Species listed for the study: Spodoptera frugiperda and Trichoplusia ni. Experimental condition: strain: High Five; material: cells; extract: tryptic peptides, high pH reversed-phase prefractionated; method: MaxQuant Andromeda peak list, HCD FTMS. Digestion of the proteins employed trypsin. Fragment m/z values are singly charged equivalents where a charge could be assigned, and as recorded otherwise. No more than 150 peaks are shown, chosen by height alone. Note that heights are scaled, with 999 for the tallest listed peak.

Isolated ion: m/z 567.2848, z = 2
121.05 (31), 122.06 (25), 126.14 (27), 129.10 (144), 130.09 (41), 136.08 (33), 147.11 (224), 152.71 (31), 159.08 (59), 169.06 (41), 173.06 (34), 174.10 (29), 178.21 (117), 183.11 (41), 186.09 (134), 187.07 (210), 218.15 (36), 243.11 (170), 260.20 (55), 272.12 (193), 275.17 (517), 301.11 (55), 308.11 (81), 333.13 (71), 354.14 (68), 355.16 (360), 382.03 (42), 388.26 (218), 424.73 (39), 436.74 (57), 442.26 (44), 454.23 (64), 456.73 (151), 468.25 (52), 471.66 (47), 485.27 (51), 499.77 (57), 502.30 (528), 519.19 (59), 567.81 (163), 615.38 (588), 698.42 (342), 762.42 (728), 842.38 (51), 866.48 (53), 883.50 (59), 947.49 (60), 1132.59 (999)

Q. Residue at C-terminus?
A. Lysine, symbol K.

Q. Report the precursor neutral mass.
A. 1132.555 Da. Working: subtract the proton mass 1.00728 from the m/z, then multiply by 2.

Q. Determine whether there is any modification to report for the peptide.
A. Yes, list oxidation on M5.

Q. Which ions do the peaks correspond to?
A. {"147.11": "y1+", "218.15": "y2+", "275.17": "y3+", "388.26": "y4+", "502.30": "y5+", "615.38": "y6+", "762.42": "y7+", "947.49": "y9+", "187.07": "b2+", "519.19": "b5+", "129.10": "y1-H2O+", "130.09": "y1-NH3+", "485.27": "y5-NH3+", "698.42": "y7-CH4SO+", "883.50": "y9-CH4SO+", "169.06": "b2-H2O+", "354.14": "b4-H2O+", "842.38": "b8-NH3+", "159.08": "a2+", "173.06": "int DG", "186.09": "int GQ", "301.11": "int DGQ", "333.13": "int GQM(+15.99)"}

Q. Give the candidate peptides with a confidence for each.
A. ADGQM(+15.99)INIGAK, probability 99%